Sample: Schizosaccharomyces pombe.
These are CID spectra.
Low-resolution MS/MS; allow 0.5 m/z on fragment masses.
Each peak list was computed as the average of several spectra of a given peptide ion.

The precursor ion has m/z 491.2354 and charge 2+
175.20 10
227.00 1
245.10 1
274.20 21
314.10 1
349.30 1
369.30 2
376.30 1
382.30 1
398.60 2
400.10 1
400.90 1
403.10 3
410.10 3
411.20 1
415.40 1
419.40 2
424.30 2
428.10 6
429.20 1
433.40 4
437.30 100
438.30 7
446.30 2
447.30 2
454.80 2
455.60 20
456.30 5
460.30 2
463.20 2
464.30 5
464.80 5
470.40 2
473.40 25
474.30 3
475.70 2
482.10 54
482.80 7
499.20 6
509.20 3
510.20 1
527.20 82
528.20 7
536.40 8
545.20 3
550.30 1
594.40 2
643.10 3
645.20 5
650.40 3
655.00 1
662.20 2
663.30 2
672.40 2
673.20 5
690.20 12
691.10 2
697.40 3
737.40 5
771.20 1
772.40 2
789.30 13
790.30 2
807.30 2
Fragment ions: 437.30 -> y3 | 527.20 -> b5-H2O | 482.10 -> prec-H2O++ | 274.20 -> y2 | 789.30 -> b7-H2O | 690.20 -> b6-H2O | 175.20 -> y1 | 536.40 -> y4 | 438.30 -> y3 13C | 428.10 -> b4-H2O | 737.40 -> y6 | 545.20 -> b5 | 650.40 -> y5 | 691.10 -> b6-H2O 13C
Top hit: EDSNVYVR
How sure: firm
Competing matches: none in contention
Chemical formula: C41H64N12O16
Cleavages seen: 6 of 7
Order not shown by the fragments: E1-D2